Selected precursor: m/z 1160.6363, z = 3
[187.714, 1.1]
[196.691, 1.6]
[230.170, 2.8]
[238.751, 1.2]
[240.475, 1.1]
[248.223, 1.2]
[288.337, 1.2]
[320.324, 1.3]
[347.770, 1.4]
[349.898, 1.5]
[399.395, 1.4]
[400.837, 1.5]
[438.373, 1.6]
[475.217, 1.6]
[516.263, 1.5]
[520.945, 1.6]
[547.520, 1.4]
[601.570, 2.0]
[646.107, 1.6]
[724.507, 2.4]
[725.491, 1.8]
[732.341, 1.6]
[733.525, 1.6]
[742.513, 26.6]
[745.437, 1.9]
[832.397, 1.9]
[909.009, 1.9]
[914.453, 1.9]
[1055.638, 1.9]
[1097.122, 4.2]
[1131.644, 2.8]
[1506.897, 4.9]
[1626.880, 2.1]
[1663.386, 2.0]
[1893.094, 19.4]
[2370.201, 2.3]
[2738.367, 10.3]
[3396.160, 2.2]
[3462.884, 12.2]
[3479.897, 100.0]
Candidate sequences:
#1 [TMT6plex]-DGNASGTTLLEALDC[Carbamidomethyl]ILPPTRPTDK[TMT6plex]PLR (confidence 0.60)
#2 other (confidence 0.40)
Neutral mass: 3478.887 Da
Assigned peaks: 742.513 [y_4] | 1055.638 [y_7 +PTD] | 1506.897 [y_11] | 1893.094 [y_14 +C[Carbamidomethyl]IL] | 516.263 [b_3 +[TMT6plex]-DGN] | 832.397 [b_7] | 2738.367 [b_24] | 724.507 [y_4-H2O] | 725.491 [y_4-NH3] | 745.437 [y_11-NH3^2+] | 3479.897 [p] | 230.170 [intact tag]

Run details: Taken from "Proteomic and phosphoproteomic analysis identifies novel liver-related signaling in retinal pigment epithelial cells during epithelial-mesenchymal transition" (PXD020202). Biological source: Homo sapiens. Proteolysis was carried out with trypsin. Instrument: Q Exactive. Fragment peaks have been charge-reduced to 1+ wherever their charge could be determined.